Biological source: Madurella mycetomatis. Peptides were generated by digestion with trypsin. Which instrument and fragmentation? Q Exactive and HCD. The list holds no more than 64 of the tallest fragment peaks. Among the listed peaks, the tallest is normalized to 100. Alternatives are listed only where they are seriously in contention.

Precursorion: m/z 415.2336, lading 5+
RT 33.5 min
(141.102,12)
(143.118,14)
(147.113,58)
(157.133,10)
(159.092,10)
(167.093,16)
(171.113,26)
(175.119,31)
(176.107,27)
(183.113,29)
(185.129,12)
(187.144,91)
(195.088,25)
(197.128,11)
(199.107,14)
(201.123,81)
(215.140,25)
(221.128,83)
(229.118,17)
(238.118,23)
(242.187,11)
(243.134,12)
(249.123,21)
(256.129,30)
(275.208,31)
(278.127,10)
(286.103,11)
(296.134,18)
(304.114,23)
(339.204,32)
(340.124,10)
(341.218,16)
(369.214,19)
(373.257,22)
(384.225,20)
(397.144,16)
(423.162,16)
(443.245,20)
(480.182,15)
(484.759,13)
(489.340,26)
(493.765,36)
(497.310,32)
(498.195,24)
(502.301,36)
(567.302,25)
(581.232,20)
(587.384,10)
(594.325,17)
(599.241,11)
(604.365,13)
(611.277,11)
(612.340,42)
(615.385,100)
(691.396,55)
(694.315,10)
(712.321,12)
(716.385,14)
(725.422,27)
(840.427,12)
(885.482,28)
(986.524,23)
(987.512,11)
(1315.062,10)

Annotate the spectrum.
147.113 [y1 +K], 275.208 [y2 +K], 489.340 [y4 +TL], 604.365 [y5 +D], 691.396 [y6 +S], 885.482 [y8 +GH], 443.245 [y8²⁺], 986.524 [y9 +T], 493.765 [y9²⁺], 567.302 [y10²⁺ +F], 229.118 [b2 +LD], 725.422 [b7], 484.759 [y9-H2O²⁺], 201.123 [a2], 238.118 [int. PTG-H2O], 256.129 [int. PTG], 278.127 [int. TGH-H2O], 286.103 [int. SDT-H2O], 296.134 [int. TGH], 304.114 [int. SDT], 340.124 [int. HSD], 369.214 [int. PTGL], 384.225 [int. KPTG], 397.144 [int. GHSD]

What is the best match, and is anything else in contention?
LDLKPTGLTFTGHSDTLKK (prob. 0.99)

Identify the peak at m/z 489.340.
The peak at m/z 489.340 is the ion y4, which here means the last 4 residues (TLKK), charge 1+.

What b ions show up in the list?
b2 and b7.

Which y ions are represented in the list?
y1, y2, y4, y5, y6, y8, y9 and y10.

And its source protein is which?
Protein wos2 (MMYC01_205710, A0A175W1I8), residues 42 to 60.